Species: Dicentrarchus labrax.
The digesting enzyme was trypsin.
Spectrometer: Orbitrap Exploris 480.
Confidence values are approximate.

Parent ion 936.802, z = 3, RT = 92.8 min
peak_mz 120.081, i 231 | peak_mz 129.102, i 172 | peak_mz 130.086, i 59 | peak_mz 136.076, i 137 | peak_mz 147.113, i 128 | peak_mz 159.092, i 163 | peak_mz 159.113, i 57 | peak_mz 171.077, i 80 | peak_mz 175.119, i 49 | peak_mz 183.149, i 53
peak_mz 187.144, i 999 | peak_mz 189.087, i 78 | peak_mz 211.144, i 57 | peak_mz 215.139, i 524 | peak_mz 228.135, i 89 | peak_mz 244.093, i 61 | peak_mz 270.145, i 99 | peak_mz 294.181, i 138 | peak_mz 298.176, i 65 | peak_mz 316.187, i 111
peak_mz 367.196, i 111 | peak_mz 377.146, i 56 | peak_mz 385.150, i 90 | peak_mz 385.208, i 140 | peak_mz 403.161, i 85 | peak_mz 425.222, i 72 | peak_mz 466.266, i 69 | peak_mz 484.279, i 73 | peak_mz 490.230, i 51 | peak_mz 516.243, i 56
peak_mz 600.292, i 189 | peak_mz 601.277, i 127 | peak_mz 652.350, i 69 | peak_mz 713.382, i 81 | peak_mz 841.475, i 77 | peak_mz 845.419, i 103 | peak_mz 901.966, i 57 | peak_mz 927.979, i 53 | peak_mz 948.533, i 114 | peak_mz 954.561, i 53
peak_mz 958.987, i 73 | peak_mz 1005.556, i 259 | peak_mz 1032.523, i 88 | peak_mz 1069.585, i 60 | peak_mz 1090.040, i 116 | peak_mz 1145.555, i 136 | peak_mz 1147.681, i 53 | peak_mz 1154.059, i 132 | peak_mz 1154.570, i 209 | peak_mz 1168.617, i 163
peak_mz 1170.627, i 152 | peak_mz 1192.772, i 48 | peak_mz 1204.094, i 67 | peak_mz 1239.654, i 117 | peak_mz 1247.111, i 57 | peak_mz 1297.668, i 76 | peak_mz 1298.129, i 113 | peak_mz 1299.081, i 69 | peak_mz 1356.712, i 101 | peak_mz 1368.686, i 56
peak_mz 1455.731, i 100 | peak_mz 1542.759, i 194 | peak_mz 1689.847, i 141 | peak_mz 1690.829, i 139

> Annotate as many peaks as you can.
147.113 [y1+] | 294.181 [y2+] | 425.222 [y3+] | 652.350 [y5+] | 948.533 [y8+] | 1005.556 [y9+] | 1168.617 [y10+] | 1239.654 [y11+] | 1368.686 [y12+] | 1455.731 [y13+] | 1542.759 [y14+] | 1689.847 [y15+] | 845.419 [y15++] | 901.966 [y16++] | 958.987 [y17++] | 1032.523 [y18++] | 1090.040 [y19++] | 1154.059 [y20++] | 1247.111 [y22++] | 215.139 [b2+] | 316.187 [b3+] | 129.102 [y1-H2O+] | 130.086 [y1-NH3+] | 1145.555 [y20-NH3++] | 298.176 [b3-H2O+] | 385.208 [b4-H2O+] | 484.279 [b5-H2O+] | 187.144 [a2+] | 171.077 [TS-H2O internal] | 189.087 [TS internal] | 228.135 [VQ internal] | 244.093 [QD internal] | 377.146 [DFN internal] | 490.230 [VQDF internal] | 120.081 [imm(F)] | 136.076 [imm(Y)] | 1154.570 [y20++ isotope]

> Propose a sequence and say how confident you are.
#1 TLTSVQDFNLFSSEAYGPAKNLMFK	99%

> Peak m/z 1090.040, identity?
The m/z 1090.040 peak is y19++, meaning the last 19 residues (DFNLFSSEAYGPAKNLMFK), charge 2+.

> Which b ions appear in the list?
b2 and b3.

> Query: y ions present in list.
y1, y2, y3, y5, y8, y9, y10, y11, y12, y13, y14, y15, y16, y17, y18, y19, y20 and y22.

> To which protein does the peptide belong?
Serotransferrin (A0A8C4EL87), residues 318 to 342; the same sequence is also encoded elsewhere (other genes: 5).